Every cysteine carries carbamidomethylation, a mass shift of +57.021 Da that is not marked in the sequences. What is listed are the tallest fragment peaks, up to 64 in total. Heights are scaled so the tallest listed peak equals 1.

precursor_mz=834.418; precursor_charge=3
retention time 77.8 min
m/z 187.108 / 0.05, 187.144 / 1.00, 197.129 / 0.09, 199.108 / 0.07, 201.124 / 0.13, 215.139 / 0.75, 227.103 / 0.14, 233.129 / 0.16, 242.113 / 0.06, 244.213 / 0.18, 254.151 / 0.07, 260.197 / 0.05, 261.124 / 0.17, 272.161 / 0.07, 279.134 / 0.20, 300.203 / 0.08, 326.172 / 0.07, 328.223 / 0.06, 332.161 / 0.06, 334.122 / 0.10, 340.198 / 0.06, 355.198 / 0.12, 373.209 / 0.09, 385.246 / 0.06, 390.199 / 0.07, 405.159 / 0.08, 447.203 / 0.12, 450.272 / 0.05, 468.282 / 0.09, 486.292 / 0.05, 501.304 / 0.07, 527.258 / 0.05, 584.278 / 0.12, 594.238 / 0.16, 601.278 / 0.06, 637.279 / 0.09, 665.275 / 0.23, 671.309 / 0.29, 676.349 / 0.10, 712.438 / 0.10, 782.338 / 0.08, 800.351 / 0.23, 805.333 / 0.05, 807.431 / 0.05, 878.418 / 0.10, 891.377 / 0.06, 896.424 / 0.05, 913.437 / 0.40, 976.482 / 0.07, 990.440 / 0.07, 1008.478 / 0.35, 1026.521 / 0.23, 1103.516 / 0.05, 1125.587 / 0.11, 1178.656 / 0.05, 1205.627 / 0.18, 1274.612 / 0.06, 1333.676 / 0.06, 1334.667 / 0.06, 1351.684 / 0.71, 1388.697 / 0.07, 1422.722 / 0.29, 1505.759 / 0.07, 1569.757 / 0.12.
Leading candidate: TLIGTPYWM[Oxidation]APEVILESGHNEK (confidence 99%)
Molecular formula: C113H173N27O35S
Share of listed intensity explained: 77%
Bonds covered: 16 of 21
Taxon: Entamoeba histolytica
Order not shown by the fragments: T1-L2, P6-Y7, P11-E12, N20-K22
Fragment matches:
187.14,a(2)
197.13,b(2)-H2O
199.11,int TP
215.14,b(2)
227.10,int PE
233.13,int PY-CO
254.15,int IGT-H2O
261.12,int PY
272.16,int IGT
326.17,int PEV
328.22,b(3)
334.12,int WM[Oxidation]
385.25,b(4)
390.20,y(3)
405.16,int WM[Oxidation]A
447.20,int PYW
468.28,b(5)-H2O
486.29,b(5)
527.26,y(4)
584.28,y(5)
594.24,int PYWM[Oxidation]
665.28,int PYWM[Oxidation]A
671.31,y(6)
676.35,y(12)²⁺
782.34,y(7)-H2O
800.35,y(7)
878.42,y(15)²⁺
913.44,y(8)
976.48,y(17)-CH4SO²⁺
1008.48,y(17)²⁺
1026.52,y(9)
1125.59,y(10)
1333.68,y(12)-H2O
1334.67,y(12)-NH3
1351.68,y(12)
1422.72,y(13)
1505.76,y(14)-CH4SO
1569.76,y(14)

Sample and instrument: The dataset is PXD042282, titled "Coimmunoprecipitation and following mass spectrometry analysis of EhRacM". Taxonomy: Entamoeba histolytica HM-1:IMSS. Conditions of this sample: strain: HM-1:IMSS; material: trophozoites; genotype: HA-EhRacM overexpression; treatment: DSP crosslinking; medium: BIS medium; extract: anti-HA co-immunoprecipitation eluate. Enzymatic digestion was performed using trypsin. MS used: Orbitrap Fusion Lumos.